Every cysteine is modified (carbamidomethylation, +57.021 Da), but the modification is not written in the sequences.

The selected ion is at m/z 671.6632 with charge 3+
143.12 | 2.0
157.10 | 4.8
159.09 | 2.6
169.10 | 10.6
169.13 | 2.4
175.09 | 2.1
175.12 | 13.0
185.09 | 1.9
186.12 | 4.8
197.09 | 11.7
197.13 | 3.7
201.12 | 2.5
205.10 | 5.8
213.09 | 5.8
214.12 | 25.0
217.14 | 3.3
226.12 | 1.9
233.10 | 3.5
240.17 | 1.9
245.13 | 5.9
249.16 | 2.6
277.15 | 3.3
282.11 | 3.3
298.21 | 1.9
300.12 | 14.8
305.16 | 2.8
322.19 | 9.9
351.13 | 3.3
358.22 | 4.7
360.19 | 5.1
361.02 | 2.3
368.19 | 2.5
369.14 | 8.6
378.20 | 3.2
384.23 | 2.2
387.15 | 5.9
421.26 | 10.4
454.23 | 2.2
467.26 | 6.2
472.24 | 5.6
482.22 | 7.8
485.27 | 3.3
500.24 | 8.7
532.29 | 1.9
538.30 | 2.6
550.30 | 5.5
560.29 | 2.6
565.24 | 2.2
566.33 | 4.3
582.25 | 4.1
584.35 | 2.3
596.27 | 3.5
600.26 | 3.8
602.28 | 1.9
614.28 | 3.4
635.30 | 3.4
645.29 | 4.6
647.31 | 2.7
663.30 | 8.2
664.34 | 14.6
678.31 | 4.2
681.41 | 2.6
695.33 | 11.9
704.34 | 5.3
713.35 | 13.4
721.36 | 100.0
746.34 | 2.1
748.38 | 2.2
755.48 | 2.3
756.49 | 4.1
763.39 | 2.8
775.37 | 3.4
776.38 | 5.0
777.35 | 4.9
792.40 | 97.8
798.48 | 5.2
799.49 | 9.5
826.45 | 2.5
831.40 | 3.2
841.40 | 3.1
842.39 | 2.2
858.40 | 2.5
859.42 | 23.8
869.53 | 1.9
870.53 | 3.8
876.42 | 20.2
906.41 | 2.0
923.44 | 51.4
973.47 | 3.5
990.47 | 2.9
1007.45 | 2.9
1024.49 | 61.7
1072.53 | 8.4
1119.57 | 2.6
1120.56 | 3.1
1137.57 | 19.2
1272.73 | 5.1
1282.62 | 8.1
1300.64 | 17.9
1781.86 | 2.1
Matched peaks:
ion	m/z
y1	175.12
y2	322.19
y3	421.26
y4	550.30
y5	664.34
y6	721.36
y7	792.40
y8	923.44
y9	1024.49
y10	1137.57
y11	1300.64
b2	214.12
b6	600.26
b7	713.35
b8	876.42
y2-17	305.16
y4-18	532.29
y6-17	704.34
y7-17	775.37
y8-17	906.41
y9-17	1007.45
y10-18	1119.57
y11-18	1282.62
y16-18	1781.86
b2-17	197.09
b6-18	582.25
b7-18	695.33
b8-18	858.40
b10-18	1072.53
a2	186.12
internal PD-28	185.09
internal SI	201.12
internal TM-28	205.10
internal PD	213.09
internal TM	233.10
internal IY-28	249.16
internal IY	277.15
internal PDS-18	282.11
internal PDS	300.12
internal YLT-18	360.19
internal YLT	378.20
internal PDSS	387.15
internal PDSSI	500.24
internal PDSSIY	663.30
Potential peptides:
1. VNPDSSIYLTMAGNEVFR, probability 0.99
Modified residues: none
Molecular formula: C88H137N23O29S
Explained intensity: 73%
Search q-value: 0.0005
Protein: Beta-ketoacyl-[acyl-carrier-protein] synthase III (fabH, A0A7H8UIN5)
Neutral mass: 2011.968 Da
Order not shown by the fragments: V1-N2, P3-S6

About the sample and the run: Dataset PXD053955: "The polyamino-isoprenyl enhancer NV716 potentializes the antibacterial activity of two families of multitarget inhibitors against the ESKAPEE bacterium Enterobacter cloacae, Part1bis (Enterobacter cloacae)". The biological material was derived from Enterobacter cloacae. Conditions of this sample: strain: ATCC 23355; material: cell lysate; extract: streptavidin enrichment of click-labelled proteins. Digestion protease: trypsin. Source instrument: Q Exactive Plus. Fragment peaks have been charge-reduced to 1+ wherever their charge could be determined.